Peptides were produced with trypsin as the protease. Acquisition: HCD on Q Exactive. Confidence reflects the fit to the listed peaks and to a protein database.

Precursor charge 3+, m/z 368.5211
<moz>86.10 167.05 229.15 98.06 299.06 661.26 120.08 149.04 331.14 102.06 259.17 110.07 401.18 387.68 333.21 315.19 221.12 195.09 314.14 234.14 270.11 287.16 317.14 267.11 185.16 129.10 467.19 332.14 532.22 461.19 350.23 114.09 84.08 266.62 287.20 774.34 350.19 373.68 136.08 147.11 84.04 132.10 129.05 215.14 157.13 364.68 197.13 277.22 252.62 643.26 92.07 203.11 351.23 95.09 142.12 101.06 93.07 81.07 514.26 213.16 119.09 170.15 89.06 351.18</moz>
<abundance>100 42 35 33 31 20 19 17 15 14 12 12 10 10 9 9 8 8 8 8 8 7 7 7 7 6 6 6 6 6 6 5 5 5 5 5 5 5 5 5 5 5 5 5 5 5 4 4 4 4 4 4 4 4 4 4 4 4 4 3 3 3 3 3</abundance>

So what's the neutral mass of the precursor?
Mass (neutral) 1102.541 Da, computed as (m/z − 1.00728) × 3.

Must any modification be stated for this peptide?
No, none to report.

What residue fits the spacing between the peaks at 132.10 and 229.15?
The gap is 97.05, which matches proline (P), residue mass 97.05.

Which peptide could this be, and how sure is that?
GHHEAELTPL
Confidence: 99%

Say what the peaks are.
[(84.04, "imm E-H2O"), (86.10, "imm L/I"), (102.06, "imm E"), (110.07, "imm H"), (114.09, "y1-H2O"), (132.10, "y1"), (195.09, "b2"), (229.15, "y2"), (266.62, "b5^2+"), (314.14, "b3-H2O"), (331.14, "b6^2+"), (332.14, "b3"), (387.68, "b7^2+"), (461.19, "b4"), (467.19, "int. HEAE"), (532.22, "b5"), (643.26, "b6-H2O"), (661.26, "b6"), (774.34, "b7")]

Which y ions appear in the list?
y1 and y2.